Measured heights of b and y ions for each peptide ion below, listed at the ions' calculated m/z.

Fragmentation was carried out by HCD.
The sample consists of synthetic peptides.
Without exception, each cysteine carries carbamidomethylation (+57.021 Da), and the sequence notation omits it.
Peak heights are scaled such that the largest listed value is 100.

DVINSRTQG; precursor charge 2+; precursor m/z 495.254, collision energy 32
204.098 1 y2
215.103 33 b2
305.146 2 y3
328.187 3 b3
388.206 3 y7^2+
461.247 4 y4
548.279 26 y5
662.322 100 y6
685.363 3 b6
775.406 74 y7

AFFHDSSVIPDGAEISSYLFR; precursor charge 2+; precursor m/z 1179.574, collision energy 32
175.119 6 y1
219.113 5 b2
322.187 2 y2
435.271 2 y3
503.240 10 b4
598.335 3 y4
618.267 20 b5
685.367 2 y5
705.299 13 b6
772.399 7 y6
792.331 14 b7
885.483 6 y7
891.400 22 b8
996.987 5 y18^2+
1004.484 26 b9
1014.525 3 y8
1070.521 1 y19^2+
1085.563 2 y9
1142.584 33 y10
1216.563 3 b11
1257.611 6 y11
1354.664 100 y12
1467.748 25 y13
1566.816 7 y14
1653.848 7 y15
1740.880 11 y16
1855.907 8 y17

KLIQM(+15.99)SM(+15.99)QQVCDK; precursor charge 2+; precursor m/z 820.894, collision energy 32
147.113 23 y1
242.186 12 b2
262.140 31 y2
355.270 36 b3
389.182 2 y6^2+
422.170 100 y3
483.329 7 b4
496.749 5 b8^2+
521.239 39 y4
560.778 5 b9^2+
630.364 7 b5
643.762 2 y10^2+
649.297 12 y5
700.304 3 y11^2+
717.396 3 b6
777.356 11 y6
864.432 5 b7
924.391 8 y7
992.490 10 b8
1011.423 22 y8
1120.549 12 b9
1219.617 11 b10
1286.517 12 y10
1379.648 3 b11
1399.601 9 y11
1494.675 5 b12
1512.686 3 y12

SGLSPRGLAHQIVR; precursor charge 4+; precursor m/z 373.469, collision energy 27
145.061 17 b2
175.119 17 y1
258.145 4 b3
274.187 10 y2
326.698 24 y5^2+
362.217 3 y6^2+
382.900 15 y10^3+
387.271 35 y3
406.563 9 b12^3+
411.911 60 y11^3+
447.269 2 y8^2+
449.605 59 y12^3+
468.613 100 y13^3+
515.330 63 y4
525.320 1 y9^2+
573.846 34 y10^2+
609.341 5 b12^2+
617.362 60 y11^2+
652.389 8 y5
723.426 3 y6
839.473 3 b9

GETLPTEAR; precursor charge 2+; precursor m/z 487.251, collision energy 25
187.071 9 b2
246.156 1 y2
287.153 15 y5^2+
288.119 23 b3
343.695 3 y6^2+
401.203 4 b4
476.246 2 y4
573.299 100 y5
686.383 7 y6
787.431 11 y7

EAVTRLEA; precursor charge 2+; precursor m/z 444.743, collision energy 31
201.087 28 b2
219.098 2 y2
332.182 1 y3
335.698 2 b6^2+
344.703 2 y6^2+
488.283 18 y4
557.304 3 b5
589.330 100 y5
670.388 5 b6
688.399 60 y6
759.436 12 y7
799.431 2 b7

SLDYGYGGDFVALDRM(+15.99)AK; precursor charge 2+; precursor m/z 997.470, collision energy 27
147.113 8 y1
201.123 15 b2
218.150 8 y2
316.150 56 b3
365.185 3 y3
479.214 8 b4
521.286 28 y4
536.235 21 b5
619.814 5 y11^2+
636.313 21 y5
648.324 8 y12^2+
699.298 15 b6
729.856 23 y13^2+
749.397 13 y6
756.320 5 b7
758.367 31 y14^2+
820.435 36 y7
839.898 100 y15^2+
888.898 5 b16^2+
897.412 31 y16^2+
919.503 13 y8
924.417 5 b17^2+
928.368 15 b9
1066.571 36 y9
1075.437 5 b10
1174.505 5 b11
1181.598 10 y10
1238.620 13 y11
1245.542 5 b12
1295.641 49 y12
1458.705 13 y13
1473.653 5 b14
1515.726 26 y14
1678.789 3 y15

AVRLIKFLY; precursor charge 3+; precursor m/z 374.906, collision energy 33
164.111 7 b3^2+
171.113 11 b2
182.081 100 y1
295.165 21 y2
327.214 76 b3
414.776 43 b7^2+
440.298 44 b4
471.318 14 b8^2+
476.803 7 y7^2+
526.337 14 y8^2+
553.382 46 b5
570.329 14 y4
681.477 88 b6
828.545 10 b7

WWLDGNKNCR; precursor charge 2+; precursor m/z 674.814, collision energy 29
175.119 11 y1
373.166 36 b2
374.680 4 y6^2+
432.193 3 y7^2+
449.193 10 y3
486.250 3 b3
488.735 22 y8^2+
577.287 3 y4
581.775 43 y9^2+
601.277 8 b4
658.298 3 b5
691.330 3 y5
748.352 37 y6
863.379 48 y7
976.463 100 y8
1162.542 12 y9

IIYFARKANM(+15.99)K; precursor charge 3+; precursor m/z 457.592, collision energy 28
147.113 2 y1
227.175 9 b2
294.148 2 y2
408.191 1 y3
417.734 2 y7^2+
491.269 11 y8^2+
572.800 100 y9^2+
629.342 34 y10^2+
834.461 2 y7
981.530 1 y8

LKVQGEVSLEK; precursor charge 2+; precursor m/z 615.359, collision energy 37
147.113 42 y1
242.186 79 b2
276.155 36 y2
341.255 53 b3
389.239 26 y3
469.313 2 b4
476.271 79 y4
558.817 34 y10^2+
575.340 33 y5
655.377 3 b6
704.383 10 y6
754.446 5 b7
761.404 76 y7
841.478 11 b8
889.463 51 y8
954.562 4 b9
988.531 100 y9
1083.604 2 b10
1116.626 3 y10

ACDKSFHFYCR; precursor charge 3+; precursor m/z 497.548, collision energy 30
175.119 16 y1
232.075 18 b2
323.144 4 y4^2+
335.150 11 y2
347.102 6 b3
391.674 27 y5^2+
423.682 14 b7^2+
465.208 3 y6^2+
498.213 100 y3
508.724 19 y7^2+
562.229 1 b5
572.771 30 y8^2+
630.285 65 y9^2+
645.281 97 y4
709.297 6 b6
710.300 35 y10^2+
782.340 22 y5
846.356 6 b7
929.409 9 y6
1016.441 15 y7

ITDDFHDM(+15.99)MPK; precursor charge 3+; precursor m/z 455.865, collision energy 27
147.113 4 y1
215.139 6 b2
244.166 17 y2
375.206 2 y3
387.667 7 y6^2+
461.202 13 y7^2+
518.715 13 y8^2+
522.241 6 y4
576.228 32 y9^2+
626.752 100 y10^2+
637.268 9 y5
774.327 9 y6
921.396 3 y7
1036.423 3 y8